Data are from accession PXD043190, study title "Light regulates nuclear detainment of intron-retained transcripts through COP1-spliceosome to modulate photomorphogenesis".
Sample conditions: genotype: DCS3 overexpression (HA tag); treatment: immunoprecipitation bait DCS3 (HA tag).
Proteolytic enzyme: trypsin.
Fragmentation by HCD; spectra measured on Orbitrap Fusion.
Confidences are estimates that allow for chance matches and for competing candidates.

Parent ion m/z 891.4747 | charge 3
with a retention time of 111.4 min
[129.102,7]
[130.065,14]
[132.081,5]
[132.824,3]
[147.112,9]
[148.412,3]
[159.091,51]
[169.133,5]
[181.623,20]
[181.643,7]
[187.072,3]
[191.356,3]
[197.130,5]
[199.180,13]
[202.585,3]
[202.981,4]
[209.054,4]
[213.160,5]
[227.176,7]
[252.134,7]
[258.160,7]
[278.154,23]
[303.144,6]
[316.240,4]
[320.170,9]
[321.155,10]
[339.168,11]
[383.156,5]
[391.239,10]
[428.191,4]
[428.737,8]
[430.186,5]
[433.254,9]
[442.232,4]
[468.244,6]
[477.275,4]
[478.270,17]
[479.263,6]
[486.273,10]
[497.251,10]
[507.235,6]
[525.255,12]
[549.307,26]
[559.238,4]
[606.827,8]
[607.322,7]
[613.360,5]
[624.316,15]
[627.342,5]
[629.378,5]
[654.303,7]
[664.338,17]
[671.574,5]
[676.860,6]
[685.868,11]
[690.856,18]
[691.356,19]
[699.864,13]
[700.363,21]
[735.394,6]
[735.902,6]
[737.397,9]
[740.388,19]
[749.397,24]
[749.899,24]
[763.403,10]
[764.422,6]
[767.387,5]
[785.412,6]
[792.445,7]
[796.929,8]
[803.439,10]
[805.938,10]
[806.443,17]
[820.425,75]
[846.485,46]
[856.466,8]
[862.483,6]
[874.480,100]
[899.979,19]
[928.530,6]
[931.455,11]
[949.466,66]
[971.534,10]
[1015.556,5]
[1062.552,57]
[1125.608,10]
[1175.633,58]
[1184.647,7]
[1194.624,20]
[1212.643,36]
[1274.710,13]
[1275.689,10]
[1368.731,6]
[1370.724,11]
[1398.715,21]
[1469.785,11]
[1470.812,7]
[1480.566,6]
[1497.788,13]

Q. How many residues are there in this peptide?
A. A total of 25 residues.

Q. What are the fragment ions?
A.
y(1) +K 147.112
y(2) +M 278.154
y(3) +I 391.239
y(4) +S 478.270
y(5) +A 549.307
y(6) +D 664.338
y(7) +V 763.403
y(8) +G 820.425
y(9) +E 949.466
y(10) +I 1062.552
y(11) +L 1175.633
y(12) +V 1274.710
y(17)++ 899.979
b(2) +YR 320.170
b(3) +I 433.254
b(5) +PV 629.378
b(7) +SS 803.439
b(8) +A 874.480
b(9) +P 971.534
b(9)++ 486.273
b(11) +PG 1125.608
b(12) +S 1212.643
b(12)++ 606.827
b(13) +W 1398.715
b(13)++ 699.864
b(14) +V 1497.788
b(14)++ 749.397
b(15)++ +L 805.938
b(16)++ +I 862.483
y(1)-H2O 129.102
y(9)-H2O 931.455
b(2)-NH3 303.144
b(8)-H2O 856.466
b(8)-H2O++ 428.737
b(12)-H2O 1194.624
b(13)-H2O++ 690.856
b(13)-NH3++ 691.356
b(14)-H2O++ 740.388
b(15)-H2O++ 796.929
a(8) 846.485
a(12) 1184.647
a(13) 1370.724
a(14) 1469.785
PV-CO internal 169.133
EG internal 187.072
PV internal 197.130
LI-CO internal 199.180
VL internal 213.160
LI internal 227.176
PPG internal 252.134
PPGS internal 339.168
PGSW internal 428.191
PVSSA internal 442.232
PPGSWV internal 624.316
imm. W 159.091
b(13)++ 13C 700.363
b(14)++ 13C 749.899
b(15)++ 13C 806.443

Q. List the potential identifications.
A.
- YRIPVSSAPPGSWVLIEGVDASIMK, near certain

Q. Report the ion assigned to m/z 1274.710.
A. The annotation at m/z 1274.710 is y(12), which stands for the last 12 residues (VLIEGVDASIMK), charge 1+.